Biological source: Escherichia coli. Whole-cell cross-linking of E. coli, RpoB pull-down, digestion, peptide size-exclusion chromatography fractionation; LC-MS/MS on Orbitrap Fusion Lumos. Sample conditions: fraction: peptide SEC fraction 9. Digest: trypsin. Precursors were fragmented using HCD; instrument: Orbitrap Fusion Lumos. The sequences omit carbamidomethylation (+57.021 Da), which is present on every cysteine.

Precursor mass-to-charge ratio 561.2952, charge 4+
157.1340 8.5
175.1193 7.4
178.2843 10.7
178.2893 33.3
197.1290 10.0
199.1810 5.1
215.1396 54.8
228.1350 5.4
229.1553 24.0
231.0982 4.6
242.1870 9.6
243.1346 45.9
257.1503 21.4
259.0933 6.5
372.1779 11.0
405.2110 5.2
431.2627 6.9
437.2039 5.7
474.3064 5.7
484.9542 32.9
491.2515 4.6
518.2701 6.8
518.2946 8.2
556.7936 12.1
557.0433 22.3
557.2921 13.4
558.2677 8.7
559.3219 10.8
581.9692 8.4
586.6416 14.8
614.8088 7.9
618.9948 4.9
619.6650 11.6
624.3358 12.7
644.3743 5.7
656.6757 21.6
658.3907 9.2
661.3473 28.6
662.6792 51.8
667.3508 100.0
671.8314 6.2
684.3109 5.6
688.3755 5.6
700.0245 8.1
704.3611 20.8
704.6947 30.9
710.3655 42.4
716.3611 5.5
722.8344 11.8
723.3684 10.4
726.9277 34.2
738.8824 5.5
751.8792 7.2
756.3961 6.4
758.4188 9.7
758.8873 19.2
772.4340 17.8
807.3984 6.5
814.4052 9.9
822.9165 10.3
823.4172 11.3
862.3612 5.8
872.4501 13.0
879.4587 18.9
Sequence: LEEIIQAHDGHNLNVQLE(+14.02)R
Chance of being right: 85%
Also possible: other - 15%
Molecular formula: C96H156N30O32; Calculated mass: 2241.1502 Da; Bond coverage: 12 of 18; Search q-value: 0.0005; Protein match: Energy-dependent translational throttle protein EttA (ettA, P0A9W4); Protein positions: 128-146; Observed mass: 2241.152 Da
Interpreted peaks: 175.12 is y1 | 215.14 is a2 | 228.14 is internal NL | 229.16 is internal LE(+14.02)-CO | 231.10 is internal EE-CO | 243.13 is b2 | 257.15 is internal LE(+14.02) | 259.09 is internal EE | 372.18 is b3 | 431.26 is y3 | 556.79 is precursor-H2O 4+ | 557.04 is precursor-NH3 4+ | 557.29 is precursor-NH3 4+ iso1 | 559.32 is y4 | 586.64 is y15 3+ | 624.34 is y16 3+ | 658.39 is y5 | 667.35 is y17 3+ | 710.37 is y18 3+ | 723.37 is y12 2+ | 758.89 is y13 2+ | 772.43 is y6 | 814.41 is y14-NH3 2+ | 822.92 is y14 2+ | 823.42 is y14 2+ iso1 | 879.46 is y15 2+